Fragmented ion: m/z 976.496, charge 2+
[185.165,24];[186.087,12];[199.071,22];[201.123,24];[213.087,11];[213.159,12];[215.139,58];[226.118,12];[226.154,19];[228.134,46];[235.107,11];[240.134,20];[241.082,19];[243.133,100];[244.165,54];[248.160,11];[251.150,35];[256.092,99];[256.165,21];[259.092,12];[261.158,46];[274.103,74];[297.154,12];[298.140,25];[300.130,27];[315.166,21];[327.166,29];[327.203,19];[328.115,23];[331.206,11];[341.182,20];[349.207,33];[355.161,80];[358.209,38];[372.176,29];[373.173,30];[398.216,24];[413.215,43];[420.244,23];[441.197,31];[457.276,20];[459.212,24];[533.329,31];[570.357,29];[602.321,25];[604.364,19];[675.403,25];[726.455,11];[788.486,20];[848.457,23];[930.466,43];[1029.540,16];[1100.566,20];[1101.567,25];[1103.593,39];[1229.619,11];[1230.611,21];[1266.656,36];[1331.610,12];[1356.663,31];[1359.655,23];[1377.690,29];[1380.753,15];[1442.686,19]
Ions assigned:
  248.160 y2 +TK
  349.207 y3 +T
  420.244 y4 +A
  533.329 y5 +L
  604.364 y6 +A
  675.403 y7 +A
  788.486 y8 +L
  1103.593 y11 +ADE
  1266.656 y12 +Y
  243.133 b2 +LE
  372.176 b3 +E
  459.212 b4 +S
  1377.690 y13-NH3
  441.197 b4-H2O
  1331.610 b12-NH3
  215.139 a2
  256.165 internal LAA
  297.154 internal SVQ-H2O
  315.166 internal SVQ
  327.203 internal AALA
Assignment: LEESVQYADELAALATTK
Confidence in the match: near certain, 99%
Modified residues: none
Molecular formula: C85H138N20O32
Theoretical neutral mass: 1950.9786 Da
Bond coverage: 12 of 17
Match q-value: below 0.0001
Protein's organism: Leishmania mexicana
Precursor neutral mass: 1950.977 Da

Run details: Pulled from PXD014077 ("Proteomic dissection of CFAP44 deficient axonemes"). Sample organism: Leishmania mexicana MHOM/GT/2001/U1103. The sample: strain: MHOM/GT/2001/U1103 Cas9 T7; material: flagellar skeletons (axonemes) of promastigotes; genotype: parental (Cas9 T7); extract: detergent- and salt-insoluble flagellar skeleton fraction. For digestion, trypsin was used. For these measurements the instrument was Q Exactive and fragmentation was done by HCD.